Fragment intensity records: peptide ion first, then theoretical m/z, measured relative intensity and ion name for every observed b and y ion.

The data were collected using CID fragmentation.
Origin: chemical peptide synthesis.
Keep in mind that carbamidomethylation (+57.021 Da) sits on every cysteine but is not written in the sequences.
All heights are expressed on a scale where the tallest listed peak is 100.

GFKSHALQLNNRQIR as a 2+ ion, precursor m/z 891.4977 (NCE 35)
<peaks>
416.262 = 25.0 = y3
420.224 = 18.8 = b4
521.299 = 9.4 = y8 2+
557.283 = 31.2 = b5
572.363 = 15.6 = y4
577.841 = 3.1 = y9 2+
613.360 = 18.8 = y10 2+
628.320 = 50.0 = b6
681.889 = 34.4 = y11 2+
683.871 = 15.6 = b12 2+
686.406 = 25.0 = y5
725.405 = 62.5 = y12 2+
741.404 = 84.4 = b7
747.900 = 34.4 = b13 2+
789.453 = 56.2 = y13 2+
800.449 = 12.5 = y6
804.442 = 100.0 = b14 2+
862.987 = 78.1 = y14 2+
869.463 = 93.8 = b8
913.533 = 21.9 = y7
982.547 = 50.0 = b9
1041.591 = 15.6 = y8
1096.590 = 31.2 = b10
1154.675 = 15.6 = y9
1210.633 = 31.2 = b11
1225.712 = 18.8 = y10
1366.734 = 28.1 = b12
1494.792 = 12.5 = b13
1607.876 = 59.4 = b14
</peaks>

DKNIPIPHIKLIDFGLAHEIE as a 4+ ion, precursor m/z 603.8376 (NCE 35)
<peaks>
244.129 = 4.1 = b2
261.145 = 5.5 = y2
284.658 = 4.1 = b5 2+
341.200 = 2.7 = b6 2+
356.187 = 2.7 = y6 2+
358.172 = 2.7 = b3
384.698 = 2.7 = y7 2+
390.187 = 1.4 = y3
458.232 = 8.2 = y8 2+
461.622 = 4.1 = b12 3+
462.254 = 1.4 = y12 3+
471.256 = 11.0 = b4
499.949 = 27.4 = y13 3+
514.798 = 2.7 = b9 2+
527.246 = 4.1 = y4
545.635 = 1.4 = y14 3+
548.987 = 19.2 = b14 3+
568.309 = 20.5 = b5
572.288 = 5.5 = y10 2+
578.846 = 54.8 = b10 2+
629.368 = 2.7 = b17 3+
635.388 = 2.7 = b11 2+
648.031 = 5.5 = y17 3+
675.054 = 21.9 = b18 3+
681.393 = 17.8 = b6
685.726 = 9.6 = y18 3+
691.930 = 15.1 = b12 2+
692.877 = 11.0 = y12 2+
711.367 = 6.8 = y6
718.069 = 100.0 = b19 3+
723.740 = 5.5 = y19 3+
749.443 = 26.0 = b13 2+
755.763 = 72.6 = b20 3+
768.389 = 20.5 = y7
778.446 = 2.7 = b7
817.949 = 6.8 = y14 2+
822.977 = 6.8 = b14 2+
851.488 = 11.0 = b15 2+
866.475 = 46.6 = y15 2+
915.505 = 13.7 = b8
943.549 = 5.5 = b17 2+
971.543 = 24.7 = y17 2+
1012.078 = 5.5 = b18 2+
1028.085 = 2.7 = y18 2+
1028.589 = 2.7 = b9
1030.484 = 2.7 = y9
1076.599 = 2.7 = b19 2+
</peaks>

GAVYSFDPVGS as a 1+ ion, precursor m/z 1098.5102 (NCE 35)
<peaks>
359.193 = 10.0 = y4
391.198 = 3.0 = b4
474.219 = 12.0 = y5
478.230 = 5.0 = b5
621.288 = 4.0 = y6
625.298 = 8.0 = b6
708.320 = 15.0 = y7
740.325 = 58.0 = b7
837.378 = 4.0 = b8
871.383 = 41.0 = y8
936.446 = 100.0 = b9
970.452 = 10.0 = y9
993.468 = 59.0 = b10
</peaks>

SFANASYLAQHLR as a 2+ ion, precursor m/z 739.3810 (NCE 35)
<peaks>
235.108 = 7.0 = b2
288.203 = 13.0 = y2
306.145 = 3.0 = b3
420.188 = 5.0 = b4
425.262 = 39.0 = y3
450.756 = 3.0 = y7 2+
491.225 = 15.0 = b5
494.272 = 5.0 = y8 2+
529.791 = 8.0 = y9 2+
553.320 = 50.0 = y4
578.257 = 7.0 = b6
586.812 = 31.0 = y10 2+
595.783 = 1.0 = b11 2+
622.331 = 63.0 = y11 2+
624.358 = 82.0 = y5
652.325 = 4.0 = b12 2+
695.865 = 9.0 = y12 2+
854.404 = 6.0 = b8
900.505 = 62.0 = y7
925.441 = 9.0 = b9
987.537 = 100.0 = y8
1053.500 = 7.0 = b10
1058.574 = 35.0 = y9
1172.617 = 15.0 = y10
1190.559 = 14.0 = b11
1243.654 = 8.0 = y11
1303.643 = 18.0 = b12
</peaks>

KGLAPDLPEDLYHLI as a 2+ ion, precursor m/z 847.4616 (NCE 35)
<peaks>
370.245 = 9.0 = b4
382.245 = 7.0 = y3
545.308 = 2.0 = y4
575.311 = 1.0 = b11 2+
582.325 = 10.0 = b6
656.843 = 2.0 = b12 2+
658.392 = 10.0 = y5
662.843 = 4.0 = y11 2+
695.409 = 14.0 = b7
698.361 = 2.0 = y12 2+
725.372 = 100.0 = b13 2+
754.903 = 3.0 = y13 2+
773.419 = 7.0 = y6
781.914 = 97.0 = b14 2+
783.414 = 5.0 = y14 2+
792.461 = 2.0 = b8
921.504 = 3.0 = b9
999.515 = 17.0 = y8
1036.531 = 17.0 = b10
1112.599 = 11.0 = y9
1149.615 = 10.0 = b11
1312.678 = 37.0 = b12
1324.678 = 19.0 = y11
1395.715 = 2.0 = y12
1449.737 = 1.0 = b13
1565.821 = 3.0 = y14
</peaks>

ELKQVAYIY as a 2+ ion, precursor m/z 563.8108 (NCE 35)
<peaks>
182.081 = 32.0 = y1
243.134 = 4.0 = b2
295.165 = 42.0 = y2
371.229 = 3.0 = b3
416.732 = 29.0 = b7 2+
442.747 = 2.0 = y7 2+
458.229 = 27.0 = y3
473.274 = 100.0 = b8 2+
499.287 = 4.0 = b4
529.266 = 15.0 = y4
598.356 = 13.0 = b5
628.334 = 2.0 = y5
669.393 = 19.0 = b6
756.393 = 5.0 = y6
832.456 = 64.0 = b7
884.488 = 6.0 = y7
945.540 = 38.0 = b8
</peaks>

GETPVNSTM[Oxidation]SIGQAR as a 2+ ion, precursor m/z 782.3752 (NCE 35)
<peaks>
246.156 = 2.0 = y2
374.215 = 2.0 = y3
431.236 = 30.0 = y4
484.240 = 3.0 = b5
544.320 = 4.0 = y5
598.283 = 3.0 = b6
631.352 = 11.0 = y6
638.819 = 100.0 = y12 2+
685.315 = 2.0 = b7
689.343 = 27.0 = y13 2+
879.435 = 7.0 = y8
933.398 = 3.0 = b9
966.467 = 13.0 = y9
1080.510 = 21.0 = y10
1133.514 = 11.0 = b11
1179.579 = 1.0 = y11
1190.536 = 2.0 = b12
1276.631 = 5.0 = y12
1318.594 = 4.0 = b13
1389.631 = 2.0 = b14
</peaks>

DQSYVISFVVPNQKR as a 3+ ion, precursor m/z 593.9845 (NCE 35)
<peaks>
244.093 = 11.6 = b2
321.688 = 2.1 = y5 2+
331.125 = 3.2 = b3
371.222 = 2.1 = y6 2+
420.756 = 1.1 = y7 2+
494.188 = 4.2 = b4
537.806 = 7.4 = y9 2+
642.368 = 7.4 = y5
643.883 = 28.4 = y11 2+
725.414 = 29.5 = y12 2+
741.437 = 2.1 = y6
768.930 = 100.0 = y13 2+
</peaks>

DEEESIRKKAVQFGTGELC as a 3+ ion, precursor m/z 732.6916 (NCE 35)
<peaks>
292.133 = 3.0 = y2
558.288 = 1.0 = b9 2+
636.266 = 2.0 = y6
643.341 = 5.0 = b11 2+
669.348 = 1.0 = y12 2+
703.278 = 1.0 = b6
707.370 = 5.0 = b12 2+
780.904 = 4.0 = b13 2+
783.334 = 2.0 = y7
809.415 = 2.0 = b14 2+
847.456 = 3.0 = y15 2+
859.379 = 3.0 = b7
888.450 = 4.0 = b16 2+
911.393 = 1.0 = y8
911.978 = 3.0 = y16 2+
952.971 = 43.0 = b17 2+
976.499 = 4.0 = y17 2+
987.474 = 1.0 = b8
1009.513 = 100.0 = b18 2+
1010.461 = 19.0 = y9
</peaks>

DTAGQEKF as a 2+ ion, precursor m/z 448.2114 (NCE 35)
<peaks>
166.086 = 51.0 = y1
217.082 = 39.0 = b2
276.145 = 1.0 = y4 2+
288.119 = 5.0 = b3
294.181 = 14.0 = y2
340.174 = 20.0 = y6 2+
345.140 = 6.0 = b4
365.672 = 20.0 = b7 2+
390.698 = 9.0 = y7 2+
423.224 = 19.0 = y3
473.199 = 8.0 = b5
551.282 = 8.0 = y4
602.242 = 23.0 = b6
608.304 = 65.0 = y5
679.341 = 100.0 = y6
730.337 = 64.0 = b7
</peaks>

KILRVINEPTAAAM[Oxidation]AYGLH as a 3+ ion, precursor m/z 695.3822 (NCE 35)
<peaks>
242.186 = 2.1 = b2
269.161 = 4.3 = y2
326.182 = 20.2 = y3
354.163 = 5.3 = y6 2+
355.270 = 3.2 = b3
362.266 = 2.1 = b6 2+
389.681 = 9.6 = y7 2+
419.287 = 3.2 = b7 2+
425.200 = 6.4 = y8 2+
460.718 = 9.6 = y9 2+
483.808 = 50.0 = b8 2+
489.246 = 26.6 = y4
511.371 = 6.4 = b4
532.335 = 30.9 = b9 2+
559.769 = 58.5 = y11 2+
560.283 = 81.9 = y5
582.859 = 30.9 = b10 2+
610.440 = 20.2 = b5
618.377 = 70.2 = b11 2+
624.290 = 9.6 = y12 2+
653.896 = 97.9 = b12 2+
681.311 = 16.0 = y13 2+
689.414 = 5.3 = b13 2+
707.318 = 37.2 = y6
723.524 = 17.0 = b6
737.853 = 3.2 = y14 2+
762.932 = 27.7 = b14 2+
778.355 = 88.3 = y7
787.388 = 2.1 = y15 2+
798.451 = 34.0 = b15 2+
837.567 = 17.0 = b7
849.392 = 80.9 = y8
865.438 = 8.5 = y16 2+
879.982 = 50.0 = b16 2+
908.493 = 16.0 = b17 2+
920.429 = 39.4 = y9
921.980 = 44.7 = y17 2+
965.035 = 66.0 = b18 2+
966.609 = 100.0 = b8
978.522 = 69.1 = y18 2+
1021.477 = 19.2 = y10
1063.662 = 2.1 = b9
1118.530 = 29.8 = y11
1164.710 = 7.4 = b10
1235.747 = 9.6 = b11
1247.573 = 1.1 = y12
1306.784 = 3.2 = b12
1361.615 = 1.1 = y13
1377.821 = 1.1 = b13
</peaks>

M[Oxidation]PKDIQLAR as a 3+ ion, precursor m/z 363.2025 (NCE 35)
<peaks>
175.119 = 31.5 = y1
180.124 = 5.5 = y3 2+
187.099 = 4.1 = b3 2+
244.153 = 6.8 = y4 2+
245.095 = 1.4 = b2
246.156 = 39.7 = y2
300.695 = 11.0 = y5 2+
359.240 = 17.8 = y3
373.190 = 2.7 = b3
421.726 = 13.7 = b7 2+
422.256 = 8.2 = y7 2+
457.244 = 4.1 = b8 2+
470.782 = 49.3 = y8 2+
487.299 = 100.0 = y4
488.217 = 60.3 = b4
600.383 = 9.6 = y5
601.301 = 11.0 = b5
729.360 = 5.5 = b6
</peaks>

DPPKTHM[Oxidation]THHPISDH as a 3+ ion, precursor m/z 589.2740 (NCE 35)
<peaks>
545.740 = 100.0 = y9 2+
568.273 = 60.0 = y5
748.359 = 60.0 = b13 2+
777.368 = 40.0 = y13 2+
805.873 = 20.0 = b14 2+
</peaks>